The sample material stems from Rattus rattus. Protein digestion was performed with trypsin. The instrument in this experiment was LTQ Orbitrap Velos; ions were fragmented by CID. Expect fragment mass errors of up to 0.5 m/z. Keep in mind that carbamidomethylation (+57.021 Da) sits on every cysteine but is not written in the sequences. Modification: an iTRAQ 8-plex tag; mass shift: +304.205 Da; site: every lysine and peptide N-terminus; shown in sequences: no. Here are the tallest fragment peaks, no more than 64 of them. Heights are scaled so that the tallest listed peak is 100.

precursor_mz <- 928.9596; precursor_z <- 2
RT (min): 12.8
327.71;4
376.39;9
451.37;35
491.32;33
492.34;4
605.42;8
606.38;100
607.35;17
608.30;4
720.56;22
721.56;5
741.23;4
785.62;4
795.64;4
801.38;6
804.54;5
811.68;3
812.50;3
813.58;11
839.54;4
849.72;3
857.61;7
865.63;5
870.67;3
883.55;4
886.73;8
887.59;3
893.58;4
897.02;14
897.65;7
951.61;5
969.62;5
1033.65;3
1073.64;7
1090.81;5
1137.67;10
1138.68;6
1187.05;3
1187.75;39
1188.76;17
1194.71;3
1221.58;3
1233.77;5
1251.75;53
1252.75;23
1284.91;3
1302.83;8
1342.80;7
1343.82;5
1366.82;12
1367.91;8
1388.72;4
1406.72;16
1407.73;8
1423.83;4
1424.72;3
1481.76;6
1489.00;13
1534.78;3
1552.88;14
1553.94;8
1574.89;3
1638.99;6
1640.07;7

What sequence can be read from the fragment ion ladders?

Since the precursor at m/z 928.9596 has charge 2+, its neutral mass is 1855.905 Da.

The y ions, taken from the C-terminus, build up from water plus a proton (19.018):
y1 451.37: +432.35 = K(+304.21)
y(n) 720.56: +269.19 = perhaps L/I + R (order unknown)
y(n) 849.72: +129.16 = E
y(n) 1251.75: +402.03 = a gap that this step does not resolve
y(n) 1366.82: +115.07 = D
y(n) 1481.76: +114.94 = D
The whole peptide (MH+) lies 375.15 above the last y ion, matching A with the terminal +304.21

b ladder (N-terminus first), start = proton (1.007):
b1 376.39: +375.38 = A with the terminal +304.21
b2 491.32: +114.93 = D
b3 606.38: +115.06 = D
b5 804.54: +198.16 = perhaps P + T, or V + V (order unknown)
b6 951.61: +147.07 = a gap consistent with F, or M(+15.99)
b(n) 1137.67: +186.06 = perhaps W, or A + D, or E + G, or S + V (order unknown)
b(n) 1194.71: +57.04 = G
b(n) 1406.72: +212.01 = perhaps D + P, or L/I + V (order unknown)
Between the last b ion and the whole peptide (MH+ - H2O): 432.18 = K(+304.21)

Joining the ladders at b 951.61 and y 849.72: 56.59 = G

Together the steps give ADD<gap 198.16><gap 147.07>GEG<gap 212.01>K, with each open stretch written as its mass.

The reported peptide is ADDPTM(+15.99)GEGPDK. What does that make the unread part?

198.16 = PT (calculated 198.100)
147.07 = M(+15.99) (calculated 147.035)
212.01 = PD (calculated 212.080)
Peptide mass: 1855.908 Da (calculated).

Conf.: 0.99
Ions assigned: b1 at 376.39, y1 at 451.37, b2 at 491.32, b2 13C at 492.34, b3 at 606.38, b3 13C at 607.35, y4 at 720.56, y4 13C at 721.56, b5 at 804.54, y5 at 849.72, b6 at 951.61, b8 at 1137.67, b8 13C at 1138.68, b9 at 1194.71, y9-H2O at 1233.77, y9 at 1251.75, y9 13C at 1252.75, y10 at 1366.82, y10 13C at 1367.91, b11-H2O at 1388.72, b11 at 1406.72, b11 13C at 1407.73, y11 at 1481.76